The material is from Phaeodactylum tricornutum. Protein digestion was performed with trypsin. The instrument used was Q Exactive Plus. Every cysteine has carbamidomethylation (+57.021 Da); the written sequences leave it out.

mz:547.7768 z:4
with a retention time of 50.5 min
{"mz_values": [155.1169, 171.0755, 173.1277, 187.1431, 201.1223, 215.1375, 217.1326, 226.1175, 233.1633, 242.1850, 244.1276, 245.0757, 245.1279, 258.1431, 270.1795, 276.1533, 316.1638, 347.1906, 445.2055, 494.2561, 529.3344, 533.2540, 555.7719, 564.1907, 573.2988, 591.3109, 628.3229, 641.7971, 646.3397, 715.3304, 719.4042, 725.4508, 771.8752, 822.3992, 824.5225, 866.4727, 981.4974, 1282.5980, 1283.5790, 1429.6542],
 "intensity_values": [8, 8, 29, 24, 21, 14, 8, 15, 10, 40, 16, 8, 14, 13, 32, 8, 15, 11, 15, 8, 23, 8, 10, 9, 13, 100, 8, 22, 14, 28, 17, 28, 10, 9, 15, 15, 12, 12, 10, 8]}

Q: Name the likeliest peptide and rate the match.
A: LSTDKTLFGDEDFKPFAEK
Assignment confidence: 0.99

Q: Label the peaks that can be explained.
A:
173.13  a2
187.14  TL-CO internal
201.12  b2
215.14  TL internal
217.13  PF-CO internal
244.13  DK internal
245.08  DE internal
245.13  PF internal
258.14  y2-H2O
276.15  y2
316.16  PFA internal
347.19  y3
445.21  PFAE internal
494.26  y4
533.25  b14³⁺
555.77  y9²⁺
573.30  y5-H2O
591.31  y5
628.32  b6-H2O
641.80  y11²⁺
646.34  b6
715.33  y12²⁺
719.40  y6
771.88  y13²⁺
822.40  y14²⁺
866.47  y7
981.50  y8
1282.60  y11
1429.65  y12

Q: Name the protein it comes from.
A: Plant heme peroxidase family profile domain-containing protein (PHATRDRAFT_47395, B7G386), residues 283 to 301.